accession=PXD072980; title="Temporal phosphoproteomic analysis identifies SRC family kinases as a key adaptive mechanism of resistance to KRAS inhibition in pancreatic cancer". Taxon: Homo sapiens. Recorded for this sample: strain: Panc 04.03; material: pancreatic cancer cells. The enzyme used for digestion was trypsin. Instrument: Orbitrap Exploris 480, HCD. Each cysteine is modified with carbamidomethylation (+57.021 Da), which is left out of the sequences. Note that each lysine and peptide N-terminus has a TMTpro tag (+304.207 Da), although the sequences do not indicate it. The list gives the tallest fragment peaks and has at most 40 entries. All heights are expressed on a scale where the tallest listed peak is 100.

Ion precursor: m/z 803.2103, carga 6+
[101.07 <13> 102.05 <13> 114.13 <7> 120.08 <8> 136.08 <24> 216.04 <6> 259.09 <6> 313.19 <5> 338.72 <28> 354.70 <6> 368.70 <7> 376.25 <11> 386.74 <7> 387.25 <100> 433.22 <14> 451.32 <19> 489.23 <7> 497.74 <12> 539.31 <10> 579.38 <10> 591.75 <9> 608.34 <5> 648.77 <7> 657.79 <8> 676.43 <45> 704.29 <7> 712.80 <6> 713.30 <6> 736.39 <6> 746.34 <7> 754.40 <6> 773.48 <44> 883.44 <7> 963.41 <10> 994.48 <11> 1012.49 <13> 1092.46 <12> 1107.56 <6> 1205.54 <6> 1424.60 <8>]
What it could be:
* AYS(ph)QEEITQGFEETGDTLYAPY(ph)STHFQLQNQPPQK [0.45]
* AYS(ph)QEEITQGFEETGDTLY(ph)APYSTHFQLQNQPPQK [0.40]
Localization is not certain.
Observed mass: 4813.218 Da
Explained peaks for the first candidate: imm. Q = 101.07, imm. E = 102.05, imm. F = 120.08, imm. Y = 136.08, imm. Y(ph) = 216.04, internal EE = 259.09, y3++ = 338.72, b1 = 376.25, y4++ = 387.25, y1 = 451.32, b2 = 539.31, y2 = 579.38, b3-H3PO4 = 608.34, y3 = 676.43, b4-H3PO4 = 736.39, y4 = 773.48, b5 = 963.41, b6-H3PO4 = 994.48, b6 = 1092.46, b7-H3PO4 = 1107.56, b7 = 1205.54